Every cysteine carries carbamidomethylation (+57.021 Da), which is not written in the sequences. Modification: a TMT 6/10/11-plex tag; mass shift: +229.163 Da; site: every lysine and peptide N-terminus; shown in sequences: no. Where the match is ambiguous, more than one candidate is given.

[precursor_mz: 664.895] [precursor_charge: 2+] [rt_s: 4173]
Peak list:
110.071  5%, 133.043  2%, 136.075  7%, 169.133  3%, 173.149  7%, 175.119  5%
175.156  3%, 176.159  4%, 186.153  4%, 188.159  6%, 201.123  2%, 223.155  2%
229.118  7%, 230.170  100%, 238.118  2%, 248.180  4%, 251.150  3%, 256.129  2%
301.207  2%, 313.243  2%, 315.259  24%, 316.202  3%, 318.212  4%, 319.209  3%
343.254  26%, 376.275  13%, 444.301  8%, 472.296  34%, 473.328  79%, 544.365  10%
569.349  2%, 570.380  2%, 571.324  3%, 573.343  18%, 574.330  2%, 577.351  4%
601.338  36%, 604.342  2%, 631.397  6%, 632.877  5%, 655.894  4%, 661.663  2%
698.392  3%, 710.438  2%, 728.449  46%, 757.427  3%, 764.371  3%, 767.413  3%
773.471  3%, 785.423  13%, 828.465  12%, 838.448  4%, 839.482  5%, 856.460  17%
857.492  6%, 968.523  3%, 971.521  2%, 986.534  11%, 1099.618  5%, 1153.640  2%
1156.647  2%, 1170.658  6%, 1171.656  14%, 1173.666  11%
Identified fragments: {"376.275": "y_1 +K", "473.328": "y_2 +P", "544.365": "y_3 +A", "631.397": "y_4 +S", "316.202": "y_4++", "728.449": "y_5 +P", "857.492": "y_6 +E", "986.534": "y_7 +E", "343.254": "b_1 +I", "472.296": "b_2 +E", "601.338": "b_3 +E", "698.392": "b_4 +P", "785.423": "b_5 +S", "856.460": "b_6 +A", "710.438": "y_5-H2O", "839.482": "y_6-H2O", "968.523": "y_7-H2O", "767.413": "b_5-H2O", "838.448": "b_6-H2O", "315.259": "a_1", "444.301": "a_2", "573.343": "a_3", "757.427": "a_5", "828.465": "a_6", "655.894": "p-H2O++", "238.118": "internal PSA-H2O", "256.129": "internal PSA", "230.170": "intact tag"}
Possible identities:
1. IEEPSAPK (prob. 99%)
Molecular formula: C54[13C]8H103N11[15N]2O18
Calculated mass: 1327.7753 Da
Bonds covered: 7 of 7
Species: Mus musculus
Order not shown by the fragments: none

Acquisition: Sample species: Mus musculus. Lysis in urea, Lys-C/trypsin digestion, TMT10plex labelling, pooled, basic pH reverse-phase fractionation into 18 fractions, nanoLC-MS/MS on Q Exactive Plus, data-dependent acquisition. Sample conditions: material: primary lung fibroblasts; tmt channels: control, hypoosmotic, hyperosmotic, low temperature, high temperature (duplicates) mixed in one run. The digest was prepared with trypsin. The peptide ions were fragmented by HCD.